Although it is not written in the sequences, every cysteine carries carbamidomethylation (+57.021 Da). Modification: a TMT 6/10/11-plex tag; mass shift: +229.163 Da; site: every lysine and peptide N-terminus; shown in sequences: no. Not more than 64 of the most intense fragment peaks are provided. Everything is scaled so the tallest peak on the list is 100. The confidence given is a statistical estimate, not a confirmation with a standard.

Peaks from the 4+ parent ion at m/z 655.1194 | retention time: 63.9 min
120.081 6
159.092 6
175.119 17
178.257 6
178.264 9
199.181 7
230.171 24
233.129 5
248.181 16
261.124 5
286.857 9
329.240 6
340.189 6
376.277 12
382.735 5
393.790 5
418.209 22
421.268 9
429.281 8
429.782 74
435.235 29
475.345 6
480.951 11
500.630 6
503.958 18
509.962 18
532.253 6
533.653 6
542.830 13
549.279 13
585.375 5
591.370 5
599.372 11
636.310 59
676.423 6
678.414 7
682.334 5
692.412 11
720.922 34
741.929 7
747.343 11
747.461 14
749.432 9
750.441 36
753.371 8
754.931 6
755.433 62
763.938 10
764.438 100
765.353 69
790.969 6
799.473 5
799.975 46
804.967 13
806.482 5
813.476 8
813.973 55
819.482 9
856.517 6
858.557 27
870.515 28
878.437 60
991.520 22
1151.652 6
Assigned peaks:
764.44: b9 2+
429.78: b3 2+
765.35: y6
755.43: b9-H2O 2+
878.44: y7
636.31: y5
813.97: b10 2+
720.92: b8 2+
435.24: y3
870.52: b11 2+
858.56: b3
230.17: cleaved tag
991.52: y8
418.21: y3-NH3
509.96: b9 3+
175.12: y1
549.28: y4
542.83: b5 2+
804.97: b10-H2O 2+
747.34: y6-H2O
692.41: b7 2+
599.37: b6 2+
480.95: b8 3+
286.86: b3 3+
421.27: b3-NH3 2+
340.19: internal-PEL
159.09: imm(W)
532.25: y4-NH3
233.13: internal-PY-CO
261.12: internal-PY
Sequence: RKDPELWGSVLLESNPYR
Confidence in the match: 99%
Next best: none
Molecular formula: C113[13C]8H191N29[15N]2O33 | Theoretical neutral mass: 2616.4430 Da | Precursor error: +2.1 ppm | Matched intensity: 72% | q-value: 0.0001

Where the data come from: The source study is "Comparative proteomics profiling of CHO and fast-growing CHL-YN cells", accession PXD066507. The sample comes from Cricetulus griseus. Digestion enzyme: trypsin. Data were collected with HCD fragmentation on Orbitrap Fusion Lumos.